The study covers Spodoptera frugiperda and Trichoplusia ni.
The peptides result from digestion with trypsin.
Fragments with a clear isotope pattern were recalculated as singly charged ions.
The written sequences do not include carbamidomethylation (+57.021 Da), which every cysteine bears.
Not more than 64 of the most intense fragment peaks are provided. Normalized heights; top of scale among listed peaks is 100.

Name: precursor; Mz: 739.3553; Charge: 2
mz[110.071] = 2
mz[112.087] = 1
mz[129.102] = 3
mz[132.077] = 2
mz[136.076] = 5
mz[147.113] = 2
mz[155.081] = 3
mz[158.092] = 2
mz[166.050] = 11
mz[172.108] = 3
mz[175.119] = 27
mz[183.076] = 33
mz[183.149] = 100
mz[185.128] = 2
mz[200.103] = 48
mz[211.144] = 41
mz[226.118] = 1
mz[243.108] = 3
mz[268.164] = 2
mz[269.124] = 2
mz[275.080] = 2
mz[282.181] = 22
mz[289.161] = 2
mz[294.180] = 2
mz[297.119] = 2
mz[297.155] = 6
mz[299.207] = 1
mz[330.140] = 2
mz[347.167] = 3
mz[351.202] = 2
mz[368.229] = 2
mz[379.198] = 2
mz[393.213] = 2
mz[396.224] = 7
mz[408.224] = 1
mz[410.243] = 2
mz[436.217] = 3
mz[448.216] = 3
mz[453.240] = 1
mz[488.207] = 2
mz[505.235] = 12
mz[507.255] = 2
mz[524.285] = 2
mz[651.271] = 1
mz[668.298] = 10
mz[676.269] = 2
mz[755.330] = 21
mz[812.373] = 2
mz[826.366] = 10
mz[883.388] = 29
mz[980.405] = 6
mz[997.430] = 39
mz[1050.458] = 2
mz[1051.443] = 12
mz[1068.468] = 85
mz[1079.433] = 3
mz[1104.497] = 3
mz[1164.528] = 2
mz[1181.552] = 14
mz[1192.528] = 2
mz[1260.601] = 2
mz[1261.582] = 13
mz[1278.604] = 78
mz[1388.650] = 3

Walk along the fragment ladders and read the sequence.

Neutral precursor mass: 1476.696 Da, from m/z 739.3553 at charge 2+.

Reading from the C-terminal end, the y series starts at water plus a proton (19.018):
y1 175.119: +156.101 = R
y3 347.167: +172.048 = a gap, perhaps D + G
y4 448.216: +101.049 = T
y5 505.235: +57.019 = G
y6 668.298: +163.063 = Y
y7 755.330: +87.032 = S
y8 826.366: +71.036 = A
y9 883.388: +57.022 = G
y10 997.430: +114.042 = N
y11 1068.468: +71.038 = A
y12 1181.552: +113.084 = L/I
y13 1278.604: +97.052 = P
Taking the last y ion from MH+ leaves 199.10 = a gap, perhaps A + Q

b fragments, read from the N-terminus, starting with one proton (1.007):
b2 200.103: +199.096 = a gap, perhaps A + Q
b3 297.155: +97.052 = P
b4 410.243: +113.088 = L/I

These steps get as far as [199.096 Da]PLANGASYGT[172.048 Da]R, leaving the gaps open. Read L as L or I.

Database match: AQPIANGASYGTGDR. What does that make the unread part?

199.096 Da is AQ, whose residues add up to 199.096.
172.048 Da is GD, whose residues add up to 172.048.
The peptide's calculated mass is 1476.696 Da.

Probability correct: 99%
Peaks accounted for: immonium R-NH3 (112.087) | immonium Y (136.076) | y1-NH3 (158.092) | a2 (172.108) | y1 (175.119) | b2-NH3 (183.076) | int PI-CO (183.149) | int IA (185.128) | b2 (200.103) | int PI (211.144) | int QP (226.118) | int ANG (243.108) | int PIA (282.181) | b3 (297.155) | y3-NH3 (330.140) | y3 (347.167) | b4-NH3 (393.213) | int PIAN (396.224) | b4 (410.243) | y4 (448.216) | y5-NH3 (488.207) | y5 (505.235) | int PIANGA (524.285) | y6-NH3 (651.271) | y6 (668.298) | y7 (755.330) | y8 (826.366) | y9 (883.388) | y10-NH3 (980.405) | y10 (997.430) | y11-H2O (1050.458) | y11-NH3 (1051.443) | y11 (1068.468) | y12-NH3 (1164.528) | y12 (1181.552) | y13-H2O (1260.601) | y13-NH3 (1261.582) | y13 (1278.604) | y14-H2O (1388.650)